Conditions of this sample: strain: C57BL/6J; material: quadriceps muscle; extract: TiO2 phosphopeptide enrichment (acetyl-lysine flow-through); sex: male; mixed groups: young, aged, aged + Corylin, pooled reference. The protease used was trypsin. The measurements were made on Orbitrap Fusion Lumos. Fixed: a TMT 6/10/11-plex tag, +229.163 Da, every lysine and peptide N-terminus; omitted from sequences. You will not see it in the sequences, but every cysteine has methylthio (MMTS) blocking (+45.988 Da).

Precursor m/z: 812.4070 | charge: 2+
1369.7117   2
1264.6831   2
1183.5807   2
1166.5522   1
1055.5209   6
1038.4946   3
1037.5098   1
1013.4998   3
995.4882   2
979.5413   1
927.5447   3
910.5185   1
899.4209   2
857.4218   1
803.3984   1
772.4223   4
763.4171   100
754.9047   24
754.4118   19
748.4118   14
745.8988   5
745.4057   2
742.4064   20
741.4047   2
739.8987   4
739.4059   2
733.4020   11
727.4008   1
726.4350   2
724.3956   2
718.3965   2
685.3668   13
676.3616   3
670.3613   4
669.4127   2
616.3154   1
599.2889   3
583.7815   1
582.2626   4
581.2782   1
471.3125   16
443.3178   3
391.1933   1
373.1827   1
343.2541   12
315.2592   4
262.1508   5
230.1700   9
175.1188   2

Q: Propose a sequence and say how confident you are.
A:
* LQPTGPSS(+79.97)RESR (prob. 98%)

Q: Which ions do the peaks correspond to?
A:
175.1188,y1
230.1700,whole tag
262.1508,y2
315.2592,a1
343.2541,b1
373.1827,y3-H2O
391.1933,y3
443.3178,a2
471.3125,b2
616.3154,y5-H3PO4
669.4127,b4
676.3616,b11-H3PO4++
726.4350,b5
763.4171,parent-H3PO4++
803.3984,parent-H2O++
857.4218,y8-H3PO4
910.5185,b7
979.5413,b8-H3PO4
1055.5209,y10-H3PO4
1183.5807,y11-H3PO4
1264.6831,b10-H3PO4